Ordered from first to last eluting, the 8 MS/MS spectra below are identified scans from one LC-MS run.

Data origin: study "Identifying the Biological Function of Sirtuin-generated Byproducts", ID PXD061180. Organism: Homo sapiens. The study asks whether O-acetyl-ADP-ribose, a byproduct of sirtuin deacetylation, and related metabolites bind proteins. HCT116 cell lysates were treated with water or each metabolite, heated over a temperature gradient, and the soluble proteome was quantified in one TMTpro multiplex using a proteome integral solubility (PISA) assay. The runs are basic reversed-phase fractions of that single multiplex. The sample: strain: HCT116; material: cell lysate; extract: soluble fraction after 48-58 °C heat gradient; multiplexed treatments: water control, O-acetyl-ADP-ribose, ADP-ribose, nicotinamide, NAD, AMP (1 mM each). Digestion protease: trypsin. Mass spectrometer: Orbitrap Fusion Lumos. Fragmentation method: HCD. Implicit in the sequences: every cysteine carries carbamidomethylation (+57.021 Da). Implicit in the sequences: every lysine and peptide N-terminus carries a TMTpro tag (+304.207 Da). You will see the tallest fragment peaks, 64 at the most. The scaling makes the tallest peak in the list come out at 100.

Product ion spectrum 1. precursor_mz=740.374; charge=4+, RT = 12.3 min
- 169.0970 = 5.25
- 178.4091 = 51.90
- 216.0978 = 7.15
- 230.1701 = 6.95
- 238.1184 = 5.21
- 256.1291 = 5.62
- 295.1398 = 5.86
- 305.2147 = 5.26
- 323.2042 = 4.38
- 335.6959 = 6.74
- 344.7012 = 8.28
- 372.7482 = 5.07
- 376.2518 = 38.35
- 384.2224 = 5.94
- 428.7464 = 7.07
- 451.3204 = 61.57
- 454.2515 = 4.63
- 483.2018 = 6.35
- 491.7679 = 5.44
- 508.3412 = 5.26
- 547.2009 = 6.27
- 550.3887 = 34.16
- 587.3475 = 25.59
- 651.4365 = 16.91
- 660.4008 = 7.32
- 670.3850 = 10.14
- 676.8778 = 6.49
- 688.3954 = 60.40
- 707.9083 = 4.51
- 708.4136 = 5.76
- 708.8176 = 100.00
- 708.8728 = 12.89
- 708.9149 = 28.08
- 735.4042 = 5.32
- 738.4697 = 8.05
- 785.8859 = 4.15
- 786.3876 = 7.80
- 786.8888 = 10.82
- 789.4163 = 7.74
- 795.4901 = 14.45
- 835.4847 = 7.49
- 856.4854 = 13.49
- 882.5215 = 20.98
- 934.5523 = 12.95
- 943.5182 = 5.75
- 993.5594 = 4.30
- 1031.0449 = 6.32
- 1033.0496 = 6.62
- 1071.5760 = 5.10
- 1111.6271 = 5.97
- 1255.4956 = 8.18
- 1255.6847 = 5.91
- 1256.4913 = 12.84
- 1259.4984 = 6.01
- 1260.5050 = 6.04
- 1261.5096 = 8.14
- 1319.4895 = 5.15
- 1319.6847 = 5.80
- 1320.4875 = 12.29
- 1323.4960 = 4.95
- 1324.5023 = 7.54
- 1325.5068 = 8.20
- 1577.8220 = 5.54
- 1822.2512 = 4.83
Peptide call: APNTPASGANGDGSMSQTQSGSTVK (almost certain)
Molecular formula: C108[13C]14H202N32[15N]4O46S
Fragment assignments: 216.10 = int ASG, 238.12 = int PAS-H2O, 256.13 = int PAS, 305.21 = intact tag, 376.25 = b1, 451.32 = y1, 550.39 = y2, 587.35 = b3, 651.44 = y3, 660.40 = a4, 670.39 = b4-H2O, 688.40 = b4, 738.47 = y4, 795.49 = y5, 856.49 = b6, 882.52 = y6, 943.52 = b7, 993.56 = y7-NH3, 1071.58 = b9, 1111.63 = y8

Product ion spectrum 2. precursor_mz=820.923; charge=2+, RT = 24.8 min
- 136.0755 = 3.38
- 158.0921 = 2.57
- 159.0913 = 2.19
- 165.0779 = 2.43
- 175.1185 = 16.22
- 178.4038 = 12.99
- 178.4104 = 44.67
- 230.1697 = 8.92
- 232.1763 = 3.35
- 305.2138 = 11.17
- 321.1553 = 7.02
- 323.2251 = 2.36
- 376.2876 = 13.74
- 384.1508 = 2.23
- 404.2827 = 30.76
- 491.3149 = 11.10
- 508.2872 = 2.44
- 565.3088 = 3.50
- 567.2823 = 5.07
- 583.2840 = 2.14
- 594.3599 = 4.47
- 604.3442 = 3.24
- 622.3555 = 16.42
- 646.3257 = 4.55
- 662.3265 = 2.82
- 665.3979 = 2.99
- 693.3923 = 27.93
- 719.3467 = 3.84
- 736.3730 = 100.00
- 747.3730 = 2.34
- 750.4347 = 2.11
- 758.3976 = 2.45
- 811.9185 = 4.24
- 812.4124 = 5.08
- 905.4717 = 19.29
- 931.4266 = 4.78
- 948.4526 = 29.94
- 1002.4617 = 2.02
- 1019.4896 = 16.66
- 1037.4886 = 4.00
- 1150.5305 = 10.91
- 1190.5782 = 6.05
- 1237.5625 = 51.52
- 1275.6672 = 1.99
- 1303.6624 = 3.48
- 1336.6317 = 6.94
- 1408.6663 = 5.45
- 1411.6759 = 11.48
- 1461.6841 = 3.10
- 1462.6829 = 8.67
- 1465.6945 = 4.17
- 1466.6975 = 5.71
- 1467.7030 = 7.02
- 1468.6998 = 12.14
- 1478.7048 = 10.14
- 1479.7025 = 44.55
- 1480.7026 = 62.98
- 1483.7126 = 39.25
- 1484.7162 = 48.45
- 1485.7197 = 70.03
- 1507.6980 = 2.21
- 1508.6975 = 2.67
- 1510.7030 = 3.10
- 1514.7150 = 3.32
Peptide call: VSMAPDGNGGLYR (almost certain)
Molecular formula: C64[13C]7H114N18[15N]2O22S
Fragment assignments: 136.08 = immonium Y, 158.09 = y1-NH3, 175.12 = y1, 305.21 = intact tag, 321.16 = y2-NH3, 376.29 = a1, 384.15 = int PDGN, 404.28 = b1, 491.31 = b2, 508.29 = y4, 565.31 = y5, 594.36 = a3, 604.34 = b3-H2O, 622.36 = b3, 662.33 = y6-NH3, 665.40 = a4, 693.39 = b4, 719.35 = y7-NH3, 736.37 = y7, 811.92 = precursor-H2O 2+, 812.41 = precursor-NH3 2+, 905.47 = b6, 931.43 = y9-NH3, 948.45 = y9, 1002.46 = y10-NH3, 1019.49 = y10, 1150.53 = y11, 1190.58 = b10, 1237.56 = y12, 1275.67 = a11, 1303.66 = b11

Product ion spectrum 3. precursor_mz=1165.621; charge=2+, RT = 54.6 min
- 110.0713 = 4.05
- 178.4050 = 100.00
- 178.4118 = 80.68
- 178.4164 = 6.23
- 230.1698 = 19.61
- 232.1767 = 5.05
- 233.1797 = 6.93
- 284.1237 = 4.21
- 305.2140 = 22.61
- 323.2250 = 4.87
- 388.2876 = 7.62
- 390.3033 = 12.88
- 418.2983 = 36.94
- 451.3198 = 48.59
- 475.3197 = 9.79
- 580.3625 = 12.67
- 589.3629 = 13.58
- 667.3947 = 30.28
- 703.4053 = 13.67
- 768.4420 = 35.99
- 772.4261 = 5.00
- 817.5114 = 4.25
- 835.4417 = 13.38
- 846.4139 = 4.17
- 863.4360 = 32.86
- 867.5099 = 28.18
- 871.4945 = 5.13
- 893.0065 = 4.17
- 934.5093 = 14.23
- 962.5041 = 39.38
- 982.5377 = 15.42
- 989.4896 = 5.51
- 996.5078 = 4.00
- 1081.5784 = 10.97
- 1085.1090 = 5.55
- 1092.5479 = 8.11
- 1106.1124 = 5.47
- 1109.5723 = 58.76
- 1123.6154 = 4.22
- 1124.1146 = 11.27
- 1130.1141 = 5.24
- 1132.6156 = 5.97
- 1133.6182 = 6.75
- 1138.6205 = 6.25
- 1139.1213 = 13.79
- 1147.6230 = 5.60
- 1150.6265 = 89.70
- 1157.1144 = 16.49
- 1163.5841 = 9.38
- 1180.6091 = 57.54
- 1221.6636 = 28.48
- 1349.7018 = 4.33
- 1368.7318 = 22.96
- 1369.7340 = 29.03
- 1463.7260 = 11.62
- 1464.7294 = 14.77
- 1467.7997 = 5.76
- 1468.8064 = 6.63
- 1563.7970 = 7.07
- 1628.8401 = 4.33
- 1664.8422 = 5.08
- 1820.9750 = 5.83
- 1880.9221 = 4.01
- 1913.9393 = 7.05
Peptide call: LGNNCVFAPADVTSEK (almost certain)
Molecular formula: C89[13C]14H166N22[15N]4O32S
Fragment assignments: 284.12 = int PAD, 305.21 = intact tag, 390.30 = a1, 418.30 = b1, 451.32 = y1, 475.32 = b2, 580.36 = y2, 589.36 = b3, 667.39 = y3, 703.41 = b4, 768.44 = y4, 835.44 = a5, 846.41 = b5-NH3, 863.44 = b5, 867.51 = y5, 934.51 = a6, 962.50 = b6, 982.54 = y6, 1081.58 = a7, 1092.55 = b7-NH3, 1109.57 = b7, 1132.62 = y8-H2O, 1133.62 = y8-H2O 13C, 1150.63 = y8, 1157.11 = precursor-NH3 2+, 1163.58 = b8-NH3, 1180.61 = b8, 1221.66 = y9, 1368.73 = y10, 1369.73 = y10 13C, 1463.73 = b11, 1464.73 = b11 13C, 1467.80 = y11, 1468.81 = y11 13C

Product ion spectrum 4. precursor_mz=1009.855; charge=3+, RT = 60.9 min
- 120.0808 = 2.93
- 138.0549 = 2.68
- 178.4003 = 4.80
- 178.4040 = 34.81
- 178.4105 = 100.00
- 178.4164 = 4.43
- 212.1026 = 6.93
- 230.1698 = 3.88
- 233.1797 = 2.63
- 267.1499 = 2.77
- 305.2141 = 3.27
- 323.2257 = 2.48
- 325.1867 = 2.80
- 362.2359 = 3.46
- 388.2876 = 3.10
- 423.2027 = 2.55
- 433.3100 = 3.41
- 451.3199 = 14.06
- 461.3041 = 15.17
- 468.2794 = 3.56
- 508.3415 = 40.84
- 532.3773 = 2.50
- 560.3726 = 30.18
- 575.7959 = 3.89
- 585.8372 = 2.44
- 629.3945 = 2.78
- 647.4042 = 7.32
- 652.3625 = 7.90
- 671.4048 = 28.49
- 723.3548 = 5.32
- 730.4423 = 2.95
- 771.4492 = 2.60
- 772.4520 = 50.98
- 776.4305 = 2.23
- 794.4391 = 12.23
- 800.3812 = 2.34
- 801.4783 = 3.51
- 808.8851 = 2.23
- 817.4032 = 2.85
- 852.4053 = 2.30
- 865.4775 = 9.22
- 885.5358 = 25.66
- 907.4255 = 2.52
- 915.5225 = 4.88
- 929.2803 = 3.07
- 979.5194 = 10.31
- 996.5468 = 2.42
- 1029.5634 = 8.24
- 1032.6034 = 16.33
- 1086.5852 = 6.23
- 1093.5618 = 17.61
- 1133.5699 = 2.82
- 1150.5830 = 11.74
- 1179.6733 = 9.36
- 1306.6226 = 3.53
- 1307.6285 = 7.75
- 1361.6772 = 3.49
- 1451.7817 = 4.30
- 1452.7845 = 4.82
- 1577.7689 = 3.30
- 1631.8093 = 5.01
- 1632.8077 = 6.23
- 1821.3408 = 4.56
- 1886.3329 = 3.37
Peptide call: GVVSM(+15.99)ANNGPNTNGSQFFITYGK (almost certain)
Molecular formula: C121[13C]14H209N31[15N]4O41S
Fragment assignments: 120.08 = immonium F, 212.10 = int PN, 305.21 = intact tag, 362.24 = b1, 423.20 = int QFF, 433.31 = a2, 451.32 = y1, 461.30 = b2, 508.34 = y2, 532.38 = a3, 560.37 = b3, 629.39 = b4-H2O, 647.40 = b4, 671.40 = y3, 730.44 = b5-CH4SO, 772.45 = y4, 776.43 = b5-H2O, 794.44 = b5, 801.48 = b6-CH4SO, 865.48 = b6, 885.54 = y5, 915.52 = b7-CH4SO, 979.52 = b7, 1029.56 = b8-CH4SO, 1032.60 = y6, 1086.59 = b9-CH4SO, 1093.56 = b8, 1150.58 = b9, 1179.67 = y7, 1361.68 = b11, 1451.78 = y10, 1452.78 = y10 13C

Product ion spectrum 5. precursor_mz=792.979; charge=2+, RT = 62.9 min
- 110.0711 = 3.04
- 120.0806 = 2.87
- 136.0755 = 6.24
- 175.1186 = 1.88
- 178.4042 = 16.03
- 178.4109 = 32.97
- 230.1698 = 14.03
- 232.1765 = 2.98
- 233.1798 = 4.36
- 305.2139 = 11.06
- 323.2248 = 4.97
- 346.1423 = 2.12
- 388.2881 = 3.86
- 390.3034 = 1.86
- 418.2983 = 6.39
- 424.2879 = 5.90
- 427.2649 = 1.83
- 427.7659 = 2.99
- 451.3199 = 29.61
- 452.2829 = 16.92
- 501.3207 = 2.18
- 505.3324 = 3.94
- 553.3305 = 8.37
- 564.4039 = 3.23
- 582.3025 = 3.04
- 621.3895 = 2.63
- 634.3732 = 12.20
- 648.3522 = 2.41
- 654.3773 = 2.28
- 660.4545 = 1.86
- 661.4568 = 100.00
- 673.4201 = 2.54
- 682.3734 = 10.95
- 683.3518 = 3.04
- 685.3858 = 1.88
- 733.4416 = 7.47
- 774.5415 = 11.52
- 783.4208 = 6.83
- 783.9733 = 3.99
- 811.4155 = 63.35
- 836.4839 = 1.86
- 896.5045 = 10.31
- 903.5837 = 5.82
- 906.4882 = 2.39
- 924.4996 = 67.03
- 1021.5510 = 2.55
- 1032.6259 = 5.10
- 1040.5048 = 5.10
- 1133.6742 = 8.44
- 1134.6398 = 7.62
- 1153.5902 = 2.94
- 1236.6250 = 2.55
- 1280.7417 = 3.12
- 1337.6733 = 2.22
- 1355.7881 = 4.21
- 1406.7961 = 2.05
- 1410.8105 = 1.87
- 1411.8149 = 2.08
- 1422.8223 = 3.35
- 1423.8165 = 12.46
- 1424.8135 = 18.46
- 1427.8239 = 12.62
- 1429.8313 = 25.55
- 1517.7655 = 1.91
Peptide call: FTEEIPLK (almost certain)
Molecular formula: C62[13C]14H123N11[15N]4O20
Fragment assignments: 120.08 = immonium F, 305.21 = intact tag, 424.29 = a1, 451.32 = y1, 452.28 = b1, 553.33 = b2, 564.40 = y2, 654.38 = a3, 661.46 = y3, 682.37 = b3, 774.54 = y4, 783.42 = a4, 783.97 = precursor-H2O 2+, 811.42 = b4, 896.50 = a5, 903.58 = y5, 906.49 = b5-H2O, 924.50 = b5, 1021.55 = b6, 1032.63 = y6, 1133.67 = y7, 1134.64 = b7

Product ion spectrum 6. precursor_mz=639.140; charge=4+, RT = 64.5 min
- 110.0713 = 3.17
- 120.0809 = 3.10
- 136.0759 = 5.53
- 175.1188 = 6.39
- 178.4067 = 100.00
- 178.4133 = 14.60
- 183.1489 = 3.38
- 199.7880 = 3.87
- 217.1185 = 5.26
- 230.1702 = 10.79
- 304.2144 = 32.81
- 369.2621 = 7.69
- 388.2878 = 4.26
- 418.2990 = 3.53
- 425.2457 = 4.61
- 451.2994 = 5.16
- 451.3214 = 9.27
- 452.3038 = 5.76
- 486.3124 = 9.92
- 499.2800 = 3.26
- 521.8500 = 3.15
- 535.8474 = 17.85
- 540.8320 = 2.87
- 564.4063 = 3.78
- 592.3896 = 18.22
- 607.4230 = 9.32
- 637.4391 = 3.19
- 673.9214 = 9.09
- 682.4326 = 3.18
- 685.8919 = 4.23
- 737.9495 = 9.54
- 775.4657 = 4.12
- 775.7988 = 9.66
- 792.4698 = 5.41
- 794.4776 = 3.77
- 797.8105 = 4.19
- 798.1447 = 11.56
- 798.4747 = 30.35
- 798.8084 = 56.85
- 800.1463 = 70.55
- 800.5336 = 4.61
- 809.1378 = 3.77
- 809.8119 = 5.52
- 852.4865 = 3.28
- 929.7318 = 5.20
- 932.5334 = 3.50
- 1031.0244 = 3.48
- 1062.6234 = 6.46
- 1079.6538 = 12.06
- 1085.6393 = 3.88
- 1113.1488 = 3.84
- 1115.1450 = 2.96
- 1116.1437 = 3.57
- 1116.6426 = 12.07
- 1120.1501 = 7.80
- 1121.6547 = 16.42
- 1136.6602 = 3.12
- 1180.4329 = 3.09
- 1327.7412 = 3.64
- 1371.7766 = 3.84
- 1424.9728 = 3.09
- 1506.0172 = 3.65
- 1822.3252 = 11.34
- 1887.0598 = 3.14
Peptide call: KYAVLYQPLFDKR (highly likely)
Molecular formula: C103[13C]21H196N22[15N]6O28
Fragment assignments: 120.08 = immonium F, 136.08 = immonium Y, 175.12 = y1, 304.21 = y2 2+, 369.26 = b1 2+, 486.31 = b3 2+, 535.85 = b4 2+, 592.39 = b5 2+, 607.42 = y2, 673.92 = b6 2+, 685.89 = y8 2+, 737.95 = b7 2+, 852.49 = y4-NH3, 1062.62 = y6-NH3, 1079.65 = y6

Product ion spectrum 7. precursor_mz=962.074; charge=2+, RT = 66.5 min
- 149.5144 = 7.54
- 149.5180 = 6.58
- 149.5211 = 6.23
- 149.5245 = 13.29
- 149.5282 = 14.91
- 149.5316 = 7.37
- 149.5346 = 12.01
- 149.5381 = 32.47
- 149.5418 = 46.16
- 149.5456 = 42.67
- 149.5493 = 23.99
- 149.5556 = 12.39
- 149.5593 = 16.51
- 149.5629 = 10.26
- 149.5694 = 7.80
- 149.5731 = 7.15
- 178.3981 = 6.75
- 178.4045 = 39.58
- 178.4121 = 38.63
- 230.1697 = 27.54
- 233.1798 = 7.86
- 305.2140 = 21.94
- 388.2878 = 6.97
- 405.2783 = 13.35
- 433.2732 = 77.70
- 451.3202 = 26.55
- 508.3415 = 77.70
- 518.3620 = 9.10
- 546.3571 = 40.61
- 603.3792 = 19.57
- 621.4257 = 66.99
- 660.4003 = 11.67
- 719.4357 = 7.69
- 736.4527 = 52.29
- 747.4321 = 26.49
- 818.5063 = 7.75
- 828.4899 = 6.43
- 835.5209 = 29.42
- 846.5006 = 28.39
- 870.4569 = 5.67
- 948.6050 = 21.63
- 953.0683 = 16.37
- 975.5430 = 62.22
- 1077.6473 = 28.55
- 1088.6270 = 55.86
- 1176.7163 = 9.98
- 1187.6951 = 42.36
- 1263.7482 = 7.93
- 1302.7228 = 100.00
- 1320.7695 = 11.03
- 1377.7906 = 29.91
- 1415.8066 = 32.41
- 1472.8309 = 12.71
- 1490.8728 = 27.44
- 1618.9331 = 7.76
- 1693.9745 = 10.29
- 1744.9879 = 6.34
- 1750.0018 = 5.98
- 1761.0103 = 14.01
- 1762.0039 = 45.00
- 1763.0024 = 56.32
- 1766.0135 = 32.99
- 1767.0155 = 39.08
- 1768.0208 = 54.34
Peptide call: QLGGSVELVDIGK (almost certain)
Molecular formula: C73[13C]14H149N17[15N]4O26
Fragment assignments: 305.21 = intact tag, 405.28 = a1, 433.27 = b1, 451.32 = y1, 508.34 = y2, 518.36 = a2, 546.36 = b2, 603.38 = b3, 621.43 = y3, 660.40 = b4, 719.44 = a5, 736.45 = y4, 747.43 = b5, 818.51 = a6, 828.49 = b6-H2O, 835.52 = y5, 846.50 = b6, 948.61 = y6, 953.07 = precursor-H2O 2+, 975.54 = b7, 1077.65 = y7, 1088.63 = b8, 1176.72 = y8, 1187.70 = b9, 1263.75 = y9, 1302.72 = b10, 1320.77 = y10, 1377.79 = y11, 1415.81 = b11, 1472.83 = b12, 1490.87 = y12

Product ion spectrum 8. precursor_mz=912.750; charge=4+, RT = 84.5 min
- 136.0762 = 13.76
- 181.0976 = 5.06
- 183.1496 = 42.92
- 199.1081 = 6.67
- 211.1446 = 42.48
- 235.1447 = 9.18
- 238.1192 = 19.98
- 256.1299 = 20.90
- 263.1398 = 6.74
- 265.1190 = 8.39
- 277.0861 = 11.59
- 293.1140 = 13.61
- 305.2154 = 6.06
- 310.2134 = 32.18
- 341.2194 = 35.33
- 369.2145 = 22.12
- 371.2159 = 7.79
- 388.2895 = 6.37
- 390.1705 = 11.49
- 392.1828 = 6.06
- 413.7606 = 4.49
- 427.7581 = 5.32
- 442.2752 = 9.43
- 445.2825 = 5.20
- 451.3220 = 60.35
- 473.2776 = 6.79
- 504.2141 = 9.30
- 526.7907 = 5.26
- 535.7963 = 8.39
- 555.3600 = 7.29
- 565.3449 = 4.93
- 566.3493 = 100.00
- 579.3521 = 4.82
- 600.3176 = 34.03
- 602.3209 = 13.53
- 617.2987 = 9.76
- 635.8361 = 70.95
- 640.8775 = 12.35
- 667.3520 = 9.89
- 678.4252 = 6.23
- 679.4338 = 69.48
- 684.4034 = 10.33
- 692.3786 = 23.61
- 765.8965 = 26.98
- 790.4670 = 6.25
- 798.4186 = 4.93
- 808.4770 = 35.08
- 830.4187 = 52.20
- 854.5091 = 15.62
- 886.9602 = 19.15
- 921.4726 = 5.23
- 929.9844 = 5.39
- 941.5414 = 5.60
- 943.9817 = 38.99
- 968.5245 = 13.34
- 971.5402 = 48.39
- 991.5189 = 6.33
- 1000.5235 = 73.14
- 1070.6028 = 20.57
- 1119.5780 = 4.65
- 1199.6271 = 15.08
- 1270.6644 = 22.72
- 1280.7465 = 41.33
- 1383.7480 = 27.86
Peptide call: HLEGLSEEAIM(+15.99)ELNLPTGIPIVYELDK (almost certain)
Molecular formula: C152[13C]14H269N33[15N]4O51S
Fragment assignments: 136.08 = immonium Y, 181.10 = int PT-H2O, 183.15 = int LP-CO, 199.11 = int PT, 211.14 = int LP, 235.14 = int VY-CO, 238.12 = int PTG-H2O, 256.13 = int PTG, 263.14 = int VY, 265.12 = int YE-CO, 277.09 = int M(+15.99)E, 293.11 = int YE, 305.22 = intact tag, 310.21 = int PIV, 341.22 = int LNL, 369.21 = int LPTG, 371.22 = b4 2+, 390.17 = int IM(+15.99)E, 392.18 = int VYE, 427.76 = b5 2+, 442.28 = b1, 451.32 = y1, 473.28 = int PIVY, 504.21 = int M(+15.99)ELN, 526.79 = b7-H2O 2+, 535.80 = b7 2+, 555.36 = b2, 566.35 = y2, 579.35 = int PTGIPI, 600.32 = b8 2+, 602.32 = int PIVYE, 635.84 = b9 2+, 640.88 = y8 2+, 679.43 = y3, 684.40 = b3, 692.38 = b10 2+, 765.90 = b11 2+, 790.47 = y4-H2O, 808.48 = y4, 830.42 = b12 2+, 854.51 = b5, 886.96 = b13 2+, 941.54 = b6, 943.98 = b14 2+, 971.54 = y5, 991.52 = b15-H2O 2+, 1000.52 = b15 2+, 1070.60 = y6, 1119.58 = b18-NH3 2+, 1199.63 = b8, 1270.66 = b9, 1280.75 = y8, 1383.75 = b10